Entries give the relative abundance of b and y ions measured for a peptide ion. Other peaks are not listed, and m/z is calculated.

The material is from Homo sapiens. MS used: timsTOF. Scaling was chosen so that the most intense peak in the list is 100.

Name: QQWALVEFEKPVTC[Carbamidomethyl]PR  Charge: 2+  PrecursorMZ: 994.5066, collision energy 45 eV
443.204	77	b3
514.241	71	b4
533.250	100	y4
627.325	82	b5
726.393	50	b6
729.371	69	y6
855.436	49	b7
986.509	45	y8
1133.577	62	y9
1262.620	50	y10
1361.688	57	y11

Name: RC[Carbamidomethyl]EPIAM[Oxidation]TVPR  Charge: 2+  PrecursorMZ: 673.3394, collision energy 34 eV
371.240	76	y3
446.182	92	b3
543.234	98	b4
619.323	100	y5
656.318	66	b5
727.356	94	b6
900.497	30	y8
975.439	78	b8
1029.540	36	y9
1074.507	39	b9
1171.560	29	b10

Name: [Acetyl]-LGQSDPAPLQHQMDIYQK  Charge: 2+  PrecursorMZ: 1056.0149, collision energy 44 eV
543.241	55	b5
640.294	100	b6
711.331	52	b7
925.445	81	y7
1049.526	77	b10
1062.504	32	y8

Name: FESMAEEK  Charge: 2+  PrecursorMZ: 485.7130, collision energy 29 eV
276.155	32	y2
277.118	21	b2
364.150	7	b3
405.198	9	y3
476.235	61	y4
566.228	17	b5
607.276	35	y5
694.308	100	y6
823.350	36	y7
824.313	4	b7

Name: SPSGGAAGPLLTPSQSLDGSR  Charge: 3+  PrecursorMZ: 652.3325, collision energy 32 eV
319.172	28	y3
434.199	51	y4
457.204	54	b6
473.733	77	y9++
524.257	67	y10++
528.241	16	b7
547.283	48	y5
585.263	61	b8
634.315	48	y6
682.315	23	b9
762.374	19	y7
795.400	98	b10
842.437	59	y18++
849.406	26	y8
908.484	35	b11
946.459	100	y9
1009.531	18	b12
1047.506	42	y10
1160.591	32	y11
1273.675	26	y12

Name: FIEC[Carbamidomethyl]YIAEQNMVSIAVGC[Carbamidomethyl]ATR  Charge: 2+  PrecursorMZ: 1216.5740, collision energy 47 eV
276.167	76	y2
347.204	23	y3
507.234	26	y4
550.233	36	b4
564.256	93	y5
663.324	96	y6
713.296	100	b5
734.361	49	y7
826.380	60	b6
847.445	49	y8
897.417	49	b7
934.477	48	y9
1026.460	67	b8
1033.546	31	y10
1154.519	60	b9
1164.586	52	y11
1268.562	64	b10
1278.629	33	y12
1498.671	40	b12
1535.730	23	y14
1606.768	57	y15
1698.787	29	b14

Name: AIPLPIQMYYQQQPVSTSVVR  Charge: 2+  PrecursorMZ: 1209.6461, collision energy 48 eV
274.187	47	y2
282.181	100	b3
395.265	69	b4
460.288	32	y4
492.318	26	b5
561.336	50	y5
648.367	74	y6
733.461	77	b7
844.489	73	y8
864.501	72	b8
972.547	54	y9
1027.564	34	b9
1190.628	31	b10
1391.728	34	y12

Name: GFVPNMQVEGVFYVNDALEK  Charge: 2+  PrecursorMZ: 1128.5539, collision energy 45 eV
205.097	100	b2
389.239	45	y3
646.302	63	b6
689.346	36	y6
774.360	38	b7
788.415	57	y7
873.429	39	b8
951.478	85	y8
1002.471	44	b9
1098.547	68	y9
1158.561	61	b11
1197.615	29	y10
1254.636	44	y11
1383.679	39	y12
1482.747	69	y13
1567.761	27	b14
1610.806	36	y14